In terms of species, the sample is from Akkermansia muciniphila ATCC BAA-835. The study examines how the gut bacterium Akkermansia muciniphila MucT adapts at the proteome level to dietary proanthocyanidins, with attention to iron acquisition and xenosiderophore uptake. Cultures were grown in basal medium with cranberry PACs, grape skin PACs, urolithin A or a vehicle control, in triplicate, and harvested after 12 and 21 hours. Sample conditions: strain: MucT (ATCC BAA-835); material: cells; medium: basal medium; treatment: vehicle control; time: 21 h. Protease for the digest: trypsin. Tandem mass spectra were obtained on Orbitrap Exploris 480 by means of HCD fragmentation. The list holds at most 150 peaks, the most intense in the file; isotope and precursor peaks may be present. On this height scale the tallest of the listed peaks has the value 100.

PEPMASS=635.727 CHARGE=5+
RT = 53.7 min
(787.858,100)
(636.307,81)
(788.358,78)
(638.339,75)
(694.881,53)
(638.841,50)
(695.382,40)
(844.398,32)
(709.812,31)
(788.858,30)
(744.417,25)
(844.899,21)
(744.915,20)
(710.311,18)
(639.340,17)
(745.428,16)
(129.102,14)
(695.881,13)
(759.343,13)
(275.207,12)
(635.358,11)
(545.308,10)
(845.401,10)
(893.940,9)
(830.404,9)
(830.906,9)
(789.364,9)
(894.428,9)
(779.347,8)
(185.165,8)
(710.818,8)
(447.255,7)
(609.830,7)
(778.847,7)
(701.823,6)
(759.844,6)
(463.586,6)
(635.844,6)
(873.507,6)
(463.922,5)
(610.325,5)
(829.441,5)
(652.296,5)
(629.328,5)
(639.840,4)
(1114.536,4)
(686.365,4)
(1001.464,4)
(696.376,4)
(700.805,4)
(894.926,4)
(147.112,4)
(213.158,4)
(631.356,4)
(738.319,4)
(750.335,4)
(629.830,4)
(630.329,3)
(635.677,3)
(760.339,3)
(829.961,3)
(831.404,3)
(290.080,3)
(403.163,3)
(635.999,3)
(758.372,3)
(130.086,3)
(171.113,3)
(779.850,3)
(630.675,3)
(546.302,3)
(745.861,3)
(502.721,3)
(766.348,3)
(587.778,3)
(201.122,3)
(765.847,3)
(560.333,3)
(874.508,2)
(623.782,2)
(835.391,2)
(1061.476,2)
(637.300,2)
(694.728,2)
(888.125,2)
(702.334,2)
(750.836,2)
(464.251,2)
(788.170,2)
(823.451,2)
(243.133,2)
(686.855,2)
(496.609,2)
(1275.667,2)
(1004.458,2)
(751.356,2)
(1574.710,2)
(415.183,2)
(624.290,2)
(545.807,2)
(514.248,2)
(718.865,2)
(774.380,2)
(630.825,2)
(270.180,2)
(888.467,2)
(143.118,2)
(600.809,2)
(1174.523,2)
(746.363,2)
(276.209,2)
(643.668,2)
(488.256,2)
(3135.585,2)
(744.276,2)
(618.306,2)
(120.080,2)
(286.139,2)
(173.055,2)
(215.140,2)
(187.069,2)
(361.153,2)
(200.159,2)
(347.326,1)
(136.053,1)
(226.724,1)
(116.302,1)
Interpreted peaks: y1-H2O 129.102 | y1-NH3 130.086 | internal-GI-CO 143.118 | y1 147.112 | internal-GI 171.113 | b2 173.055 | internal-IV-CO 185.165 | internal-TV 201.122 | internal-IV 213.158 | internal-LE-CO 215.140 | internal-LE 243.133 | internal-VGI 270.180 | y2 275.207 | y2 M+1 276.209 | b3 286.139 | internal-GEC 290.080 | internal-LGEC 403.163 | b4 415.183 | y4 447.255 | y13^3 463.586 | y13^3 M+1 463.922 | y14^3 496.609 | b5 514.248 | y10^2 545.308 | y10^2 M+1 545.807 | y5 560.333 | b11^2 587.778 | y11^2 609.830 | y12-H2O^2 629.328 | y12-H2O^2 M+1 629.830 | y12-H2O^2 M+2 630.329 | y12-H2O^2 M+3 630.825 | y12^2 638.339 | y12^2 M+1 638.841 | y12^2 M+2 639.340 | y12^2 M+3 639.840 | b12^2 652.296 | y13-NH3^2 686.365 | y13^2 694.881 | y13^2 M+1 695.382 | y13^2 M+2 695.881 | b13-H2O^2 700.805 | b13^2 709.812 | b13^2 M+1 710.311 | b13^2 M+2 710.818 | y14^2 744.417 | y14^2 M+1 744.915 | b14-H2O^2 750.335 | b14-H2O^2 M+1 750.836 | b14^2 759.343 | b14^2 M+1 759.844 | b14^2 M+2 760.339 | b15-H2O^2 778.847 | b15-H2O^2 M+1 779.347 | b15-H2O^2 M+2 779.850 | b15^2 787.858 | b15^2 M+1 788.358 | b15^2 M+2 788.858 | b15^2 M+3 789.364 | b16-H2O^2 835.391 | b16^2 844.398 | b16^2 M+1 844.899 | b16^2 M+2 845.401 | y8 873.507 | y8 M+1 874.508 | b17^2 893.940 | y12 1275.667 | b15 1574.710
Possible identities:
1) GDLEVDAHHTVEDVGIVLGECIKNALGDKK	0.99
Explained intensity: 76%
Cleavages seen: 19 of 29
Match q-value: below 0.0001
Organism: Akkermansia muciniphila